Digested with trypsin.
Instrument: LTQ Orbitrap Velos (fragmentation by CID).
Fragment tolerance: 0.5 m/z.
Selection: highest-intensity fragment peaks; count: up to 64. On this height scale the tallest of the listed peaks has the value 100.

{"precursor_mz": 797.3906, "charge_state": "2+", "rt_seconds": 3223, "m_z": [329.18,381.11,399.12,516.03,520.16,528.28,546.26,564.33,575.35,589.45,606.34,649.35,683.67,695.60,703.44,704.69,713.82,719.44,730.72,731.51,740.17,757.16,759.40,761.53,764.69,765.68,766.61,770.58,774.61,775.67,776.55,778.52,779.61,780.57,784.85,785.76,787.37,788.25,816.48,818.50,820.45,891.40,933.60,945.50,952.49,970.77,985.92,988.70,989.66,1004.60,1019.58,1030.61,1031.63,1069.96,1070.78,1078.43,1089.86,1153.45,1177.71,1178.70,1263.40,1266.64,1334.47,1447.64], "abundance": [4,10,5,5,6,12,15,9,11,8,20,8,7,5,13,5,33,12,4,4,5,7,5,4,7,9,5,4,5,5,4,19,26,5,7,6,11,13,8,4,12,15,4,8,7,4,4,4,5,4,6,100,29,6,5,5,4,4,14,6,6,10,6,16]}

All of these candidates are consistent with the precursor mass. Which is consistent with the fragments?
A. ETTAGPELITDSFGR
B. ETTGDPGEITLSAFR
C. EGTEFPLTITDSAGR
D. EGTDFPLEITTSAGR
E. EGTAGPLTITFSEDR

Best fit: C
How many b and y ions match? 0 for A, 2 for B, 13 for C, 1 for D and 3 for E.

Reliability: confident, 99%
Assignments: {"b4-H2O": 399.12, "y10++": 516.03, "b5-H2O": 546.26, "b5": 564.33, "y11++": 589.45, "y6": 606.34, "y7": 719.44, "parent-H2O++": 788.25, "y8": 820.45, "y9": 933.60, "b9": 988.70, "y10": 1030.61, "y10 iso1": 1031.63, "y11": 1177.71, "y11 iso1": 1178.70}